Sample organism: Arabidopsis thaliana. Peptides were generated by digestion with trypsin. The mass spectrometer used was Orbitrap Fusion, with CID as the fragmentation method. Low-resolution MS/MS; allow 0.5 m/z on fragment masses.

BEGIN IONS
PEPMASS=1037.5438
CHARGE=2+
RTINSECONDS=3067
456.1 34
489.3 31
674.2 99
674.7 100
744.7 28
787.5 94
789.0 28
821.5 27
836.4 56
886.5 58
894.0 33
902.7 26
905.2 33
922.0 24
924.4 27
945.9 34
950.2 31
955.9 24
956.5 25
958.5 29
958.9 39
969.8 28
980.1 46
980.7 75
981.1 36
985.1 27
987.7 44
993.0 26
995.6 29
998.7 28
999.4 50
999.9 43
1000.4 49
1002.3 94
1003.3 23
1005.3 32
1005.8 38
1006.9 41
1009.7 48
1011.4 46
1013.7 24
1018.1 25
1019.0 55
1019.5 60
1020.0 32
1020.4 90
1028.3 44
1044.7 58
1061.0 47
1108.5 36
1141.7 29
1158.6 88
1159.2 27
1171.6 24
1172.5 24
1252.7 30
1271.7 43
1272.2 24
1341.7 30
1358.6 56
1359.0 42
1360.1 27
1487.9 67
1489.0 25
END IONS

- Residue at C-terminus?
  Arginine, i.e. R.

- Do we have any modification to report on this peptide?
  The answer is no.

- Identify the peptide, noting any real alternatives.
  SAEDAIESLNGTVIGKNTVR (confidence 99%)

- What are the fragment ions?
  y4 489.3; y6 674.7; y7 787.5; y8 886.5; y9 987.7; y10 1044.7; y11 1158.6; y12 1271.7; y13 1358.6; y14 1487.9; y14++ 744.7; y17++ 894.0; y18++ 958.5; y11-NH3 1141.7; y13-NH3 1341.7; y19-H2O++ 985.1; b12-NH3 1171.6; p-H2O++ 1028.3; y14 13C 1489.0

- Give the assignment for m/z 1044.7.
  The ion at m/z 1044.7 is y10, corresponding to the last 10 residues (GTVIGKNTVR), charge 1+.

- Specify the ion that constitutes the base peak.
  The ion observed at m/z 674.7 is y6. It represents the last 6 residues (GKNTVR), charge 1+.

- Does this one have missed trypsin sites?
  The enzyme failed to cut after K16, giving a count of 1.

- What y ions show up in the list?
  y4, y6, y7, y8, y9, y10, y11, y12, y13, y14, y17 and y18.